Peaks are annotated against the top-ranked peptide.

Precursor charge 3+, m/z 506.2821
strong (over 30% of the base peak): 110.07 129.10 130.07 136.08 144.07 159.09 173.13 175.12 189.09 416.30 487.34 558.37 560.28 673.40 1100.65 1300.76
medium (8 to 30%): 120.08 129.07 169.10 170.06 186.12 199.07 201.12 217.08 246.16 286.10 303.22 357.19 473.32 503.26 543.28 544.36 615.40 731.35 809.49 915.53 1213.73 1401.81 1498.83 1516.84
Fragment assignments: 175.12 is y1; 303.22 is y2; 416.30 is y3; 487.34 is y4; 558.37 is y5; 673.40 is y6; 915.53 is y8; 1100.65 is y9; 1213.73 is y10; 1300.76 is y11; 1401.81 is y12; 217.08 is b2; 199.07 is b2-H2O; 286.10 is b3-H2O; 189.09 is a2; 1516.84 is precursor; 173.13 is int. SI-CO; 201.12 is int. SI; 543.28 is int. K[Carbamidomethyl]EID
Best hit: DTSIK[Carbamidomethyl]EIDAALKR [0.90]
Modifications: carbamidomethylation on K5
Theoretical neutral mass: 1515.8257 Da
Share of listed intensity explained: 54%
Bonds covered: 11 of 12
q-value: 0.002
Precursor neutral mass: 1515.824 Da

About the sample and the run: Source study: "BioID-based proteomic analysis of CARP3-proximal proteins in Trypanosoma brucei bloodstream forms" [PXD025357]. Sample species: Trypanosoma brucei. Experimental condition: material: cells; time: bloodstream form. Proteolysis: trypsin. Recorded on Q Exactive. Peaks come from MaxQuant's processed lists, in which most multiply charged fragments are given as 1+.